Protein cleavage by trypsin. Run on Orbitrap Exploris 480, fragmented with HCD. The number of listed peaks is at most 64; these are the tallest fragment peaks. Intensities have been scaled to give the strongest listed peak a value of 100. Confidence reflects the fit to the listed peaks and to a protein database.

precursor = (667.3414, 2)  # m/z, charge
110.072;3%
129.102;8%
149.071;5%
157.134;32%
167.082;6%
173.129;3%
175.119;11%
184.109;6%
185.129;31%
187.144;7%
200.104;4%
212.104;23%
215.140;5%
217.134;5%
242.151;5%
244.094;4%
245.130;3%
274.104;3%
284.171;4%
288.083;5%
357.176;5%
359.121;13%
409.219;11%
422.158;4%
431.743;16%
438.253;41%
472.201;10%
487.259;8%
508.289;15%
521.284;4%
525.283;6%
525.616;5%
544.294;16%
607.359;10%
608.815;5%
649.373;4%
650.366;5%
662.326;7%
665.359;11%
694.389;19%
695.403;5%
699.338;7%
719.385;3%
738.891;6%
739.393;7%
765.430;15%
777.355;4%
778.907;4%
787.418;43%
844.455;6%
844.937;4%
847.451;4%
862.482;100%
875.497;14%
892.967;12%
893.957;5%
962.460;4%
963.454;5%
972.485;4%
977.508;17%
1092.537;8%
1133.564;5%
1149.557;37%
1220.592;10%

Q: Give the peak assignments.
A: 157.134 = a2, 175.119 = y1, 185.129 = b2, 242.151 = b3, 244.094 = int AGD, 288.083 = int GDD, 357.176 = b4, 359.121 = int AGDD, 409.219 = y3, 431.743 = y8²⁺, 472.201 = b5, 508.289 = y4, 607.359 = y5, 694.389 = y6, 765.430 = y7, 862.482 = y8, 977.508 = y9, 1092.537 = y10, 1149.557 = y11, 1220.592 = y12

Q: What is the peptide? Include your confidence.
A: LAGDDPASVVYAR (firm)